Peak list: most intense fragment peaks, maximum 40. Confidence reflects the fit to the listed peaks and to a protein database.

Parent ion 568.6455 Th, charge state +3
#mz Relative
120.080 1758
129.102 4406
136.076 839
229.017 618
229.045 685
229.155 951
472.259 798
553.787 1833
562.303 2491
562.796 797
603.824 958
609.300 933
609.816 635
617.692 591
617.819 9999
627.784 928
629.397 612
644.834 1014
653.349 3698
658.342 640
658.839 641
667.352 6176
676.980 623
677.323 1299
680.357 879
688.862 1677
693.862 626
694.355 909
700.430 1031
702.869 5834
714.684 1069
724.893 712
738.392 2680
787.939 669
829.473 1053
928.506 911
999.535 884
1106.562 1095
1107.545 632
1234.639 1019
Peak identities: 229.155 = y2 | 472.259 = b9²⁺ | 1106.562 = b10 | 553.787 = b10²⁺ | 1234.639 = b11 | 617.819 = b11²⁺ | 667.352 = b12²⁺ | 702.869 = b13²⁺ | 738.392 = b14²⁺ | 609.300 = b11-NH3²⁺ | 658.342 = b12-H2O²⁺ | 658.839 = b12-NH3²⁺ | 693.862 = b13-H2O²⁺ | 694.355 = b13-NH3²⁺ | 120.080 = Imm-F | 136.076 = Imm-Y
Interpretation: KSNFPARAAYQVAALP (confidence 90%)
Formula: C78H122N22O21 | Calculated monoisotopic mass: 1702.9155 Da | Precursor mass error: -0.5 ppm | Bonds covered: 6 of 15 | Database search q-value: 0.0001 | Order taken from the database: K1-A9, L15-P16

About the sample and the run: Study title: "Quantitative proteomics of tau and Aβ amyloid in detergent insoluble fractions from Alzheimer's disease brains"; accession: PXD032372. Sample: Homo sapiens. 1% sarkosyl extraction of frontal cortex, 100,000g pellet, trypsin or Lys-N digestion, stable isotope labelled standards, label-free LC-MS/MS on Orbitrap. Conditions of this sample: material: frontal cortex; clinical group: Alzheimer's disease. Protein digestion was performed with Lys-N. Precursors were fragmented using HCD; instrument: Orbitrap Eclipse.